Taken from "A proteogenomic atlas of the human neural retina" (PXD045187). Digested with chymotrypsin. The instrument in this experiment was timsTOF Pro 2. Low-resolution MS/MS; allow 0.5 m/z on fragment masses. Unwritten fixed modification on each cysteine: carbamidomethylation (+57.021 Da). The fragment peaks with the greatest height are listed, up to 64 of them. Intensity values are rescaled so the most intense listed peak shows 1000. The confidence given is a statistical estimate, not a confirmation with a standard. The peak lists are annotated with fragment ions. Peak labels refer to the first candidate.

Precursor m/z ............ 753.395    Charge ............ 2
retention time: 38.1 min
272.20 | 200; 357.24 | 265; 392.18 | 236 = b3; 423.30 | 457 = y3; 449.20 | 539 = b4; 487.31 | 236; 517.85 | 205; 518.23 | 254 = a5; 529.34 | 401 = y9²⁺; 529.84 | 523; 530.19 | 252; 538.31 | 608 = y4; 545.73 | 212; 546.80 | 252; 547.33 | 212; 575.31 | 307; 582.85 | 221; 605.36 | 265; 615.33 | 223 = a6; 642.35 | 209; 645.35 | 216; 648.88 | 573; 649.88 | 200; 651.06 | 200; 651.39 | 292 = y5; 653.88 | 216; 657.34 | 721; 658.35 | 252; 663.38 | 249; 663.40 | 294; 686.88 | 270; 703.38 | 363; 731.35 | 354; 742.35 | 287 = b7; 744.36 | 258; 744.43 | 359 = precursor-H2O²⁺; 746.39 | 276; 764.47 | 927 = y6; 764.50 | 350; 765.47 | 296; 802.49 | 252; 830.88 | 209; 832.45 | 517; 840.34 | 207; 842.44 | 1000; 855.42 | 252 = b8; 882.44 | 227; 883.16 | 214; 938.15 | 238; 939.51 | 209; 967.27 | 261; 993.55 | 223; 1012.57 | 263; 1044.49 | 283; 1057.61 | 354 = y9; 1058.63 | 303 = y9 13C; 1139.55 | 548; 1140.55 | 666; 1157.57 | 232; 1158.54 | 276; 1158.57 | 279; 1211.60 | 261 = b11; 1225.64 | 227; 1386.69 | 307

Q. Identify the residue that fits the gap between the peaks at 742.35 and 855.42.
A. Spacing 113.07 -> leucine or isoleucine (L/I), residue mass 113.08.

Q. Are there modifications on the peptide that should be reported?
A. No, there is none to report.

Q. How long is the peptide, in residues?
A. It has 13 residues.

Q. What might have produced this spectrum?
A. FDEGPPVLLDKIY, probability 0.99

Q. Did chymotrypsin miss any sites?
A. After F1, L8 and L9; 3 in total.

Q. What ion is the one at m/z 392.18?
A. You are looking at b3 at m/z 392.18, which corresponds to the first 3 residues (FDE), charge 1+.